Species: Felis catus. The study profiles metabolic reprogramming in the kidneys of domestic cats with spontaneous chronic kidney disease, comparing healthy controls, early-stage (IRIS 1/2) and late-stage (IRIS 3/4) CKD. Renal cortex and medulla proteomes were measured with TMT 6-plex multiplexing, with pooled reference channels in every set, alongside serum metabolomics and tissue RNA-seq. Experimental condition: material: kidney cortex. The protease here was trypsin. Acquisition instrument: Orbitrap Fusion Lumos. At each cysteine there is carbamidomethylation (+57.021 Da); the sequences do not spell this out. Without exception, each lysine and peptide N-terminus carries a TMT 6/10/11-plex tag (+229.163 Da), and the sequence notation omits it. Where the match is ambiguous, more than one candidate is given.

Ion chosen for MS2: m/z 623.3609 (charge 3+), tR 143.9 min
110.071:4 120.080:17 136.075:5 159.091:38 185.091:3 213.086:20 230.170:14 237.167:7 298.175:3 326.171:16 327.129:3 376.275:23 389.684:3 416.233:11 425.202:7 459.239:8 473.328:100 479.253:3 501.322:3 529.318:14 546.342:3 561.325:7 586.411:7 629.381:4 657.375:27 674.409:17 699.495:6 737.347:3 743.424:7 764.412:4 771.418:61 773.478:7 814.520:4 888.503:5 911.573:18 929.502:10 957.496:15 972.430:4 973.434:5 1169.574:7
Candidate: GELQNWPDLLPK, 0.99
Molecular formula: C81[13C]8H140N18[15N]2O23; Precursor error: -0.0 ppm; Intensity explained: 79%; Bond coverage: 10 of 11; Organism: Felis catus
Marked peaks:
110.071 4 ?
120.080 17 ?
136.075 5 ?
159.091 38 Imm-W
185.091 3 internal PD-CO
213.086 20 internal PD
230.170 14 whole tag
237.167 7 y2 2+
298.175 3 ?
326.171 16 internal PDL
327.129 3 ?
376.275 23 y1
389.684 3 ?
416.233 11 b2
425.202 7 ?
459.239 8 ?
473.328 100 y2
479.253 3 ?
501.322 3 a3
529.318 14 b3
546.342 3 ?
561.325 7 ?
586.411 7 y3
629.381 4 a4
657.375 27 b4
674.409 17 ?
699.495 6 y4
737.347 3 ?
743.424 7 a5
764.412 4 ?
771.418 61 b5
773.478 7 ?
814.520 4 y5
888.503 5 ?
911.573 18 y6
929.502 10 a6
957.496 15 b6
972.430 4 ?
973.434 5 ?
1169.574 7 b8